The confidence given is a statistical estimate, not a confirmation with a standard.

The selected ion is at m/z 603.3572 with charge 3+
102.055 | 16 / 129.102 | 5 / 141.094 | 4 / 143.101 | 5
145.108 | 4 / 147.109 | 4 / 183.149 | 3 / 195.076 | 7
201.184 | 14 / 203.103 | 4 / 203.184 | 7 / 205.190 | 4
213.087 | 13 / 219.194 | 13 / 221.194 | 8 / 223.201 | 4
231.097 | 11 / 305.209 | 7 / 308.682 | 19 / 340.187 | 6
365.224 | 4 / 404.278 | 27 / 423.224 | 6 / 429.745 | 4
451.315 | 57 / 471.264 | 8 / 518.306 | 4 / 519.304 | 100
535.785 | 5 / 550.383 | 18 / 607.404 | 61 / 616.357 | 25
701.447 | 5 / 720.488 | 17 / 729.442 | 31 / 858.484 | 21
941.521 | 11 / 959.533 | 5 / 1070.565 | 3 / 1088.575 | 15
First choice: (itraq8)-VDPLETEIGVK(itraq8)
How sure: firm
Modified residues: an iTRAQ 8-plex tag on the N-terminus and an iTRAQ 8-plex tag on K11; Molecular formula: C67[13C]14H138N18[15N]2O25; Precursor mass error: -3.0 ppm; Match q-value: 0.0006; Neutral mass: 1807.050 Da
Assigned peaks: 102.055 -> imm(E); 203.103 -> internal ET-CO; 213.087 -> internal DP; 231.097 -> internal ET; 305.209 -> intact tag; 340.187 -> internal PLE; 404.278 -> b1; 451.315 -> y1; 519.304 -> b2; 550.383 -> y2; 607.404 -> y3; 616.357 -> b3; 701.447 -> a4; 720.488 -> y4; 729.442 -> b4; 858.484 -> b5; 941.521 -> b6-H2O; 959.533 -> b6; 1070.565 -> b7-H2O; 1088.575 -> b7

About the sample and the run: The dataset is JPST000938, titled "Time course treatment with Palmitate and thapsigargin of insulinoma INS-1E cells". Species of origin: Rattus rattus. Sample details: material: INS-1E insulinoma cells; strain: INS-1E. Digested with trypsin. Acquisition details: instrument LTQ Orbitrap Velos, fragmentation HCD.